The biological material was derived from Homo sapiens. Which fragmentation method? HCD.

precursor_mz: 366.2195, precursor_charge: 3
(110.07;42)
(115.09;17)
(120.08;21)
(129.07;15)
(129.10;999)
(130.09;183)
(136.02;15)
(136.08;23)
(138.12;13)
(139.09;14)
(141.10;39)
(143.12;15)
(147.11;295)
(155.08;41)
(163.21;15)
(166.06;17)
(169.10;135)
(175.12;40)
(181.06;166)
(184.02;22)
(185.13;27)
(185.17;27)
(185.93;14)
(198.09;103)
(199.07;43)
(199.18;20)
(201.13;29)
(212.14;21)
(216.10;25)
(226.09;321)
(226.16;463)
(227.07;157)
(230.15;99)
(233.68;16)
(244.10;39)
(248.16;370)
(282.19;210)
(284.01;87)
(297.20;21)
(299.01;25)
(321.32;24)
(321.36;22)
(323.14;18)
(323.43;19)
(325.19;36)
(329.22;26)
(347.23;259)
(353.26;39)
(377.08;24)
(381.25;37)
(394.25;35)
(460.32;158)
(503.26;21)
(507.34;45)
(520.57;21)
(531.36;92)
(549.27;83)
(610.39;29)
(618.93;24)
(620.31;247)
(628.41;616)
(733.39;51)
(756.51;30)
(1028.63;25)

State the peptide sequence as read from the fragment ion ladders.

The 3+ precursor at m/z 366.2195 corresponds to a neutral mass of 1095.637 Da.

Reading the y ions from the C-terminus, with water plus a proton (19.018) as the start:
y1 147.11: +128.09 = K
y2 248.16: +101.05 = T
y3 347.23: +99.07 = V
y4 460.32: +113.09 = L/I
y5 531.36: +71.04 = A
y6 628.41: +97.05 = P
y7 756.51: +128.10 = K
Going from the last y ion to the whole peptide (MH+): 340.13 = an unread stretch

From these steps alone: [340.13 Da]KPALVTK. I and L are not distinguished.

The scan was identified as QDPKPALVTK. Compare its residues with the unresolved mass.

Gap 340.13 -> QDP (340.138)
The whole peptide comes to 1095.629 Da, against 1095.637 measured.

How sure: 0.99
Explained peaks: 147.11 y1; 248.16 y2; 347.23 y3; 460.32 y4; 531.36 y5; 628.41 y6; 756.51 y7; 244.10 b2; 129.10 y1-H2O; 130.09 y1-NH3; 230.15 y2-H2O; 329.22 y3-H2O; 226.09 b2-H2O; 227.07 b2-NH3; 323.14 b3-H2O; 549.27 b5-NH3; 620.31 b6-NH3; 216.10 a2; 141.10 int PA-CO; 169.10 int PA; 185.13 int AL; 201.13 int VT; 226.16 int PK; 282.19 int PAL; 297.20 int KPA; 381.25 int PALV; 394.25 int PKPA; 507.34 int PKPAL